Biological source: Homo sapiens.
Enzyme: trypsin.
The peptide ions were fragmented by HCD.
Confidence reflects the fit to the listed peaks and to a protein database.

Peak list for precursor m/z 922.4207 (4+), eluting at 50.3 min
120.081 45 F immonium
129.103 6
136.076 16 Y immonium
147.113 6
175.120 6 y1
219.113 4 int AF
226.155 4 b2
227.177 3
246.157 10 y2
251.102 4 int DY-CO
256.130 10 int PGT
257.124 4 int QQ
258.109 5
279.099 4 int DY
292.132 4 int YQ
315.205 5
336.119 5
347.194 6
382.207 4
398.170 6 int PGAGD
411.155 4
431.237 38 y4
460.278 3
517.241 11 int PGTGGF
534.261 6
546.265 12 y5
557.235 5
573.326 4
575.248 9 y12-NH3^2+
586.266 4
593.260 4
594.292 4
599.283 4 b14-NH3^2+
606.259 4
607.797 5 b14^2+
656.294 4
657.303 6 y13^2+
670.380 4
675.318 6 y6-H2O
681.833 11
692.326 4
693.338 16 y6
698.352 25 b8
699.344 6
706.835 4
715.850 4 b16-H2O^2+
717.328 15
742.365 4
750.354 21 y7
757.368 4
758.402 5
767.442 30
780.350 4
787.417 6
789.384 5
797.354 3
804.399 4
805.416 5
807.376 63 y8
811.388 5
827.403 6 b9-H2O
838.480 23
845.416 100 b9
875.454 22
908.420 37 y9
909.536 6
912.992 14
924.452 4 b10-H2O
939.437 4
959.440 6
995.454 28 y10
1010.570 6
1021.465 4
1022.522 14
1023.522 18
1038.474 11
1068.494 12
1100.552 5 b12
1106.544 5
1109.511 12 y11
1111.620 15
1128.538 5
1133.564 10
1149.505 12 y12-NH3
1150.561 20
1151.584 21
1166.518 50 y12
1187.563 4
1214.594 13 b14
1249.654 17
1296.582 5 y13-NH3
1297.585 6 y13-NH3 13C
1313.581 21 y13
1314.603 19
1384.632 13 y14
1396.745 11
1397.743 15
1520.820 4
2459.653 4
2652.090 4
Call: KPGAGDTAFPGTGGFSATFDYQQAFGNSTGGFDGQAR selected as M+1 [0.85] or something else [0.15]
Elemental formula: C162H229N45O55
Monoisotopic mass: 3684.6506 Da
Bonds covered: 18 of 36
From protein: RNA-binding protein 14 (RBM14, Q96PK6)
Location: 167-203
Species: Homo sapiens
Observed mass: 3685.654 Da (M+1 peak)
Order not shown by the fragments: K1-P2, G3-A8, P10-T12, F15-Q23, G34-Q35